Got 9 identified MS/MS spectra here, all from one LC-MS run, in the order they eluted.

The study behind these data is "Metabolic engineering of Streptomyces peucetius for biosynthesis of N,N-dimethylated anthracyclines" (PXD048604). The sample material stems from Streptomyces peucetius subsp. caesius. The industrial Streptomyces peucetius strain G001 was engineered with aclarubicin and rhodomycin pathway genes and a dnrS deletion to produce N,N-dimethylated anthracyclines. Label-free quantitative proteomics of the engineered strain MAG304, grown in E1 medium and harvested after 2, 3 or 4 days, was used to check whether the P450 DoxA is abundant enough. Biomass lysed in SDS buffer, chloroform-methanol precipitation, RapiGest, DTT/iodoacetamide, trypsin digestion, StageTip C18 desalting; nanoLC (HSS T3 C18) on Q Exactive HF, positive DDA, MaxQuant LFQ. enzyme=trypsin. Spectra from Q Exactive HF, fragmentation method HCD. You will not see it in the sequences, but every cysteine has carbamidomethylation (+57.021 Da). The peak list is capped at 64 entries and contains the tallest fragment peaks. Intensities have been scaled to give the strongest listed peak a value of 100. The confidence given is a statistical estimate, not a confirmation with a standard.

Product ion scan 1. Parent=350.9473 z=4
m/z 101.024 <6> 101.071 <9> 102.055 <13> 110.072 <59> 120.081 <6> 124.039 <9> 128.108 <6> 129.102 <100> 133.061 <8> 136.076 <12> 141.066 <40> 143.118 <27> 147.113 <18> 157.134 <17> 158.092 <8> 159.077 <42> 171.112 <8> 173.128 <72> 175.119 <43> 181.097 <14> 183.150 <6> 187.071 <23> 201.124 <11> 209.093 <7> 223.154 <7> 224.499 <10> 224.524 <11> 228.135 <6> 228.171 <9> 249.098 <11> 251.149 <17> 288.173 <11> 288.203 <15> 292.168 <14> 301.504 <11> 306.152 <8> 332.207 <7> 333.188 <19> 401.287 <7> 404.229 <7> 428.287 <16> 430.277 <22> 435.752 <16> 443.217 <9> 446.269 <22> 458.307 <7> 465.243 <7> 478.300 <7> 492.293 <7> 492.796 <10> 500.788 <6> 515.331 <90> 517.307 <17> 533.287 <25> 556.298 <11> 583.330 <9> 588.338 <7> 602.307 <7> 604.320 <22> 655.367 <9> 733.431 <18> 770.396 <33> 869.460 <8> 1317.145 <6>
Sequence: TVKVPAHHLVDAN (99%)
Fragment matches:
110.072 → Imm-H
133.061 → y1
173.128 → a2
187.071 → y2-NH3
201.124 → b2
428.287 → b4
435.752 → b8 2+
443.217 → int PAHH
465.243 → int HLVD
492.293 → b9 2+
556.298 → int PAHHL
655.367 → int PAHHLV
733.431 → b7

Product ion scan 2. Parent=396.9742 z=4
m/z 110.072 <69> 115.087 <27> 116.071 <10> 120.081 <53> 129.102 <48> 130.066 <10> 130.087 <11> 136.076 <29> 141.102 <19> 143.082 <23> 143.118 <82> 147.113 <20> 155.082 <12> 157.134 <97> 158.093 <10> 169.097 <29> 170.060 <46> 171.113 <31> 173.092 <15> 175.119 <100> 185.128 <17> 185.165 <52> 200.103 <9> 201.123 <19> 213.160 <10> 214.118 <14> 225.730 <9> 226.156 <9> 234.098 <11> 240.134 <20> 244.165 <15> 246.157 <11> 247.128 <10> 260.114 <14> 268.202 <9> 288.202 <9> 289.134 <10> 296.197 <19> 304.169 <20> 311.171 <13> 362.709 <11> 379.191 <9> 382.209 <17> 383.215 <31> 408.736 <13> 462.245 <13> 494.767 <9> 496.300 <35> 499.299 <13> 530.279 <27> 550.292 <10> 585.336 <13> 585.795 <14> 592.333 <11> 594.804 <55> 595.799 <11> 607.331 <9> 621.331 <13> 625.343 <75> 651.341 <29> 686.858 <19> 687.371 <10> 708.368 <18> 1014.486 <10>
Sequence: VIAIENERIEKDR (99%)
Fragment matches:
158.093 → y1-NH3
175.119 → y1
185.165 → a2
213.160 → b2
408.736 → y6 2+
530.279 → y8 2+
585.795 → y9-H2O 2+
594.804 → y9 2+
651.341 → y10 2+
686.858 → y11 2+

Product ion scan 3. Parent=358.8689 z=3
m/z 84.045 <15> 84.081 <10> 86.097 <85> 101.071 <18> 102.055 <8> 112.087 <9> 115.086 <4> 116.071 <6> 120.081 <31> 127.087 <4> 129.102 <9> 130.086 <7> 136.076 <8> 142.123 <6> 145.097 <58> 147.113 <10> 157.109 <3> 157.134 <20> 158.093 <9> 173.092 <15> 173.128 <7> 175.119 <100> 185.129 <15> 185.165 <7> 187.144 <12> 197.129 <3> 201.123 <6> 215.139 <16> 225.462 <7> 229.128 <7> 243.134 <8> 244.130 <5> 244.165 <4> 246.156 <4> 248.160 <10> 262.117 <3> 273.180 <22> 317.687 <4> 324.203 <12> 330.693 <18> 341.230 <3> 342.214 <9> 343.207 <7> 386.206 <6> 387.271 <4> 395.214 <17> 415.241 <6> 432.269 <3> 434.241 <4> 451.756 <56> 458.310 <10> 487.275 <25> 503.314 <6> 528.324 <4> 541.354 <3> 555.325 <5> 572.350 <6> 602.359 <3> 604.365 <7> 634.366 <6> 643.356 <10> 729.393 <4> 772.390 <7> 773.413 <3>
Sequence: TALEDLTRR (99%)
Fragment matches:
84.045 → Imm-E-H2O
86.097 → Imm-L/I
102.055 → Imm-E
112.087 → Imm-R-NH3
145.097 → a2
157.109 → y1-H2O
157.134 → int AL-CO
158.093 → y1-NH3
173.092 → b2
175.119 → y1
185.129 → int AL
187.144 → int LT-CO
197.129 → int LT-H2O
215.139 → int LT
243.134 → int LE
273.180 → y4 2+
330.693 → y5 2+
386.206 → y6-H2O 2+
395.214 → y6 2+
415.241 → y3-NH3
432.269 → y3
451.756 → y7 2+
487.275 → y8 2+
528.324 → y4-NH3
643.356 → y5-NH3
772.390 → y6-NH3

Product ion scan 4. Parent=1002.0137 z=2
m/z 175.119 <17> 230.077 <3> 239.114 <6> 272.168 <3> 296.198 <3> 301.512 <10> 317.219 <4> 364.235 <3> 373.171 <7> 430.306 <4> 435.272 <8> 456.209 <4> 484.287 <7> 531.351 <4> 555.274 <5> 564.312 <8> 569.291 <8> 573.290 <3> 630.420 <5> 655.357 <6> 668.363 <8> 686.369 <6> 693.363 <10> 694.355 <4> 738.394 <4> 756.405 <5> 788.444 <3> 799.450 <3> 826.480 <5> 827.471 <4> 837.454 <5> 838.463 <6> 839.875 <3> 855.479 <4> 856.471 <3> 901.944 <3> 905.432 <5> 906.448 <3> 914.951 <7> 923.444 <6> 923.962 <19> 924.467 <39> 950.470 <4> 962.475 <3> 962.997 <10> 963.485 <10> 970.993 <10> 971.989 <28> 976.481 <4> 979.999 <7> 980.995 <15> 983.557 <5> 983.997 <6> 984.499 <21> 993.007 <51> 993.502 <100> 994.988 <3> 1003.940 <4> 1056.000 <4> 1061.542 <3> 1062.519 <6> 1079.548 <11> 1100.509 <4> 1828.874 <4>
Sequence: LLHTMRGDRTEEEFLR (90%)
Fragment matches:
175.119 → y1
239.114 → int HT
364.235 → b3
435.272 → y3
564.312 → y4
693.363 → y5
905.432 → y7-H2O
906.448 → b8-H2O
914.951 → b15 2+
923.444 → y7
924.467 → b8
993.007 → parent-H2O 2+
993.502 → parent-NH3 2+
1061.542 → y8-H2O
1062.519 → y8-NH3
1079.548 → y8
1828.874 → b15

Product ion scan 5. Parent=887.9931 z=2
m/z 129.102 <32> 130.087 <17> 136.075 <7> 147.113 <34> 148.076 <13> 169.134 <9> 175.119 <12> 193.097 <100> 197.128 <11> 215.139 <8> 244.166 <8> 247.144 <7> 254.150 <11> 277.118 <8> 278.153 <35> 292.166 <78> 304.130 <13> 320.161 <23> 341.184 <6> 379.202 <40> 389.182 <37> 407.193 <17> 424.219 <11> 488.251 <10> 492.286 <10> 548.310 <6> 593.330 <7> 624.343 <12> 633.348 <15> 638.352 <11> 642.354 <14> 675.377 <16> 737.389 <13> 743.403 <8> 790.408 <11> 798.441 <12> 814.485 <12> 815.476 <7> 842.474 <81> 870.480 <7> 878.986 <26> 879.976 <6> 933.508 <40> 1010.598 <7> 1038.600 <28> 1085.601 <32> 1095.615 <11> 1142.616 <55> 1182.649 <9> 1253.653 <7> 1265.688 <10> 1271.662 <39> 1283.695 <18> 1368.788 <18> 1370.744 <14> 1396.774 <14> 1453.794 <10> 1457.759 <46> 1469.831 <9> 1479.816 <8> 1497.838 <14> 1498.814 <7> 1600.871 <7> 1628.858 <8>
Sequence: LSGLRDTVPVGSTLTMK (99%)
Fragment matches:
129.102 → y1-H2O
130.087 → y1-NH3
147.113 → y1
254.150 → int PVG
278.153 → y2
341.184 → int PVGS
379.202 → y3
492.286 → y4
548.310 → b11 2+
593.330 → y5
624.343 → b6-H2O
633.348 → b13-H2O 2+
642.354 → b6
737.389 → y7
743.403 → b7
842.474 → b8
878.986 → parent-H2O 2+
933.508 → y9
1010.598 → a10
1038.600 → b10
1095.615 → b11
1182.649 → b12
1265.688 → b13-H2O
1283.695 → b13
1368.788 → a14
1396.774 → b14
1469.831 → a15
1479.816 → b15-H2O
1497.838 → b15
1600.871 → a16
1628.858 → b16

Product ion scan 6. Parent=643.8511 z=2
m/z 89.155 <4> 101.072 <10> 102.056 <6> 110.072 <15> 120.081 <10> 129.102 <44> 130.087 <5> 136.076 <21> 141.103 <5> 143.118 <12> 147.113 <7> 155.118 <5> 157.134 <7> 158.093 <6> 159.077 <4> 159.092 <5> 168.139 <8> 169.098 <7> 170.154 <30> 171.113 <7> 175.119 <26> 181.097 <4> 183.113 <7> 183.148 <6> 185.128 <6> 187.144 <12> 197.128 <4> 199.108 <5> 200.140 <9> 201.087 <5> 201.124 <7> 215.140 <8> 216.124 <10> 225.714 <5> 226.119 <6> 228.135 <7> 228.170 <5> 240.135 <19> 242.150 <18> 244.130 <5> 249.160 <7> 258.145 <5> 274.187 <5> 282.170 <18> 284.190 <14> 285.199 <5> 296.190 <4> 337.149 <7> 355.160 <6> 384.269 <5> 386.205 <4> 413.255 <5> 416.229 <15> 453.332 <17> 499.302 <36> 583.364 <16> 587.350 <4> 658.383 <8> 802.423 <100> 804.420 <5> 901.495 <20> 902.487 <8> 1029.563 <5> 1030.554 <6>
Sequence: GSLQVPITAMGGR (90%)
Fragment matches:
101.072 → Imm-Q
158.093 → y1-NH3
175.119 → y1
240.135 → b3-H2O
258.145 → b3
386.205 → b4
802.423 → y8
901.495 → y9
1029.563 → y10

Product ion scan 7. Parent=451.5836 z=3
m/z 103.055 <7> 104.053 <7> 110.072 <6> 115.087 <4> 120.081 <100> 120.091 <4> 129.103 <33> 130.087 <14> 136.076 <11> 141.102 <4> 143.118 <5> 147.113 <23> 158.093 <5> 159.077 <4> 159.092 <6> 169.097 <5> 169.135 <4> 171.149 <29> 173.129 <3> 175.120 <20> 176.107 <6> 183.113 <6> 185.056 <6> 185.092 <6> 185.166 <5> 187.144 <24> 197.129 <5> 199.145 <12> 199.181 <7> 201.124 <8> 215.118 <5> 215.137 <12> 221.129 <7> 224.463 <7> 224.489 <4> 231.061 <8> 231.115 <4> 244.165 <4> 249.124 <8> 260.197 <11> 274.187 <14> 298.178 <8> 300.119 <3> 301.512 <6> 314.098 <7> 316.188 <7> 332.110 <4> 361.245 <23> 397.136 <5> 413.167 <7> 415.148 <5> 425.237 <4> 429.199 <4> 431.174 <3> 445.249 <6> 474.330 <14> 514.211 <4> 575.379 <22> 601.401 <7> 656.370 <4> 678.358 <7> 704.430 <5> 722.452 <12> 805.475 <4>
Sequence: VVDDTTFTITLK (99%)
Fragment matches:
120.081 → Imm-F
129.103 → y1-H2O
130.087 → y1-NH3
147.113 → y1
171.149 → a2
199.145 → b2
221.129 → int TF-CO
231.061 → int DD
231.115 → int TF-H2O
249.124 → int TF
260.197 → y2
298.178 → int TIT-H2O
314.098 → int DDT-H2O
316.188 → int TIT
332.110 → int DDT
361.245 → y3
429.199 → b4
474.330 → y4
575.379 → y5
704.430 → y6-H2O
722.452 → y6
805.475 → y7-H2O

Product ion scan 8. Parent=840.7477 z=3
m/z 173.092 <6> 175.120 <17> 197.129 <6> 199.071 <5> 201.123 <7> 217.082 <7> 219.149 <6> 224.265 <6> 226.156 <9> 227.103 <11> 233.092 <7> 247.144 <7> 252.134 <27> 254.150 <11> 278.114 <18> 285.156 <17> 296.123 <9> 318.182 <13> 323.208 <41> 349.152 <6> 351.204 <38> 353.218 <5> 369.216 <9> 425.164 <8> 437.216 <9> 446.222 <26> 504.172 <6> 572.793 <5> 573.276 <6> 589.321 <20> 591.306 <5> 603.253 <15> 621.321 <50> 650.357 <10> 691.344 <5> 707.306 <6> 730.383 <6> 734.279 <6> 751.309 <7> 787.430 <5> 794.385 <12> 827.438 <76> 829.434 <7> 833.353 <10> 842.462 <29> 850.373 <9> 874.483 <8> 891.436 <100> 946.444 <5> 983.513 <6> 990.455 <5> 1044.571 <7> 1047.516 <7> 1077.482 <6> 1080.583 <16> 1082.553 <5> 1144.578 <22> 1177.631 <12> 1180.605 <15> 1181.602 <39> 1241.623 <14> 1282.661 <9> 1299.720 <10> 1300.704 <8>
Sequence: YNAGDVMVITAGSPPGVPGTTNM(ox)VR (90%)
Fragment matches:
175.120 → y1
252.134 → int PPG
254.150 → int PGV
278.114 → b2
349.152 → b3
351.204 → int PPGV
437.216 → y8-H2O 2+
446.222 → y8 2+
504.172 → b5-NH3
572.793 → y11 2+
589.321 → y12-CH4SO 2+
621.321 → y12 2+
730.383 → y7-CH4SO
734.279 → b7-NH3
751.309 → b7
794.385 → y7
827.438 → y8-CH4SO
833.353 → b8-NH3
850.373 → b8
891.436 → y8
946.444 → b9-NH3
1047.516 → y10
1080.583 → y11-CH4SO
1144.578 → y11
1177.631 → y12-CH4SO
1241.623 → y12

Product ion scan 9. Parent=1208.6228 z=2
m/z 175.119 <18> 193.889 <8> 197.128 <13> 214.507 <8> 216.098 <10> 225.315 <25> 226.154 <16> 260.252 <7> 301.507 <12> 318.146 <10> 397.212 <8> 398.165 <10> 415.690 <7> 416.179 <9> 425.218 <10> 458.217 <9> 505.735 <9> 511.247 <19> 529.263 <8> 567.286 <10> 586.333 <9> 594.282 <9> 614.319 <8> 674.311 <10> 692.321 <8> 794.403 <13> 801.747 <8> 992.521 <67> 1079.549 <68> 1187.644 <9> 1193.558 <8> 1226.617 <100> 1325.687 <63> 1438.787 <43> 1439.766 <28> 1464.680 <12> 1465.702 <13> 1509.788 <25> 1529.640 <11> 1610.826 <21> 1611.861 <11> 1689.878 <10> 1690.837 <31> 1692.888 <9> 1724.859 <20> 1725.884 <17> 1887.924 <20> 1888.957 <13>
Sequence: AADGTLYNTALVFSPTGGLAASYR (90%)
Fragment matches:
175.119 → y1
216.098 → int NT
398.165 → b5-H2O
416.179 → b5
425.218 → y3
511.247 → b6-H2O
529.263 → b6
567.286 → y5
674.311 → b7-H2O
692.321 → b7
794.403 → y8
992.521 → y10
1079.549 → y11
1226.617 → y12
1325.687 → y13
1438.787 → y14
1509.788 → y15
1610.826 → y16
1887.924 → y18